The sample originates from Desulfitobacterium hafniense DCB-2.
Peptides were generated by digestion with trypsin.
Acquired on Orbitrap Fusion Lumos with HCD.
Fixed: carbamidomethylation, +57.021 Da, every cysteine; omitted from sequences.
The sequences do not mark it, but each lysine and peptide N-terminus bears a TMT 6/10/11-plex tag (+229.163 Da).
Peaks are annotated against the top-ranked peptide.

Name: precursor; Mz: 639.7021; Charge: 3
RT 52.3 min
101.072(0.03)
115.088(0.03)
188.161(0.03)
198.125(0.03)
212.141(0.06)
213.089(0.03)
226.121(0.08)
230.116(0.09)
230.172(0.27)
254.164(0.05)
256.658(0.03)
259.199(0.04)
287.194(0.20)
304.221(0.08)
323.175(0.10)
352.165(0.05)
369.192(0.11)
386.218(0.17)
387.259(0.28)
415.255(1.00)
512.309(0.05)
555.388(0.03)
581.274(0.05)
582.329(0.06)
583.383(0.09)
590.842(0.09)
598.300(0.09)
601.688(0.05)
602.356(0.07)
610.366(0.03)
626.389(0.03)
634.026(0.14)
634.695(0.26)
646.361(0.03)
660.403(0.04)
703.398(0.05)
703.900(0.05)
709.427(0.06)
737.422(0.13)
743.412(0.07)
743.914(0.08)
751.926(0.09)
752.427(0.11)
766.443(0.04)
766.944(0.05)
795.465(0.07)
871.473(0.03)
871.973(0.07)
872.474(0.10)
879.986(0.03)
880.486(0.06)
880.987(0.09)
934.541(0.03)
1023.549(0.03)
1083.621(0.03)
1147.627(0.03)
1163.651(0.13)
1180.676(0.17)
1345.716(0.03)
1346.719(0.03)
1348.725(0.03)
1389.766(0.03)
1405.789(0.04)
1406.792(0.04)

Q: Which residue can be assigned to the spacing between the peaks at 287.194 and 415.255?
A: The gap amounts to 128.061; the matching residue is glutamine (Q) at residue mass 128.059.

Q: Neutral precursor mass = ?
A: Neutral mass: 1916.084 Da; formula: (m/z − 1.00728) × 3.

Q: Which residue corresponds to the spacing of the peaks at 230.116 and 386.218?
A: The spacing comes out at 156.102. That corresponds to arginine (R), residue mass 156.101.

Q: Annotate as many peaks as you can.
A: y2 = 230.116; y3 = 386.218; y5 = 598.300; y8 = 1083.621; y9 = 1180.676; y9++ = 590.842; y11 = 1405.789; y11++ = 703.398; y12++ = 751.926; b1 = 287.194; b2 = 415.255; b3 = 512.309; b5 = 737.422; b9++ = 660.403; b11++ = 766.443; y2-NH3 = 213.089; y3-NH3 = 369.192; y5-NH3 = 581.274; y9-NH3 = 1163.651; y9-NH3++ = 582.329; y10-NH3++ = 646.361; y12-NH3++ = 743.412; a1 = 259.199; a2 = 387.259; a5 = 709.427; parent-NH3+++ = 634.026; int. QP-CO = 198.125; int. QP = 226.121; int. RP = 254.164; int. QPP = 323.175; int. PGAK = 583.383; int. PGAKPD = 795.465; immonium Q = 101.072; whole tag = 230.172; y11++ M+1 = 703.900; y12-NH3++ M+1 = 743.914; y12++ M+1 = 752.427; b11++ M+1 = 766.944; y11 M+1 = 1406.792

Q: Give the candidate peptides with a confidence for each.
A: GQPPQPGAKPDRPN
Match confidence: 99%
Alternatives: none

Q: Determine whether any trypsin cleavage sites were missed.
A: No missed sites.

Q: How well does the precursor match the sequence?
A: Taking 639.6951 as the calculated m/z, the error equals +11.0 ppm.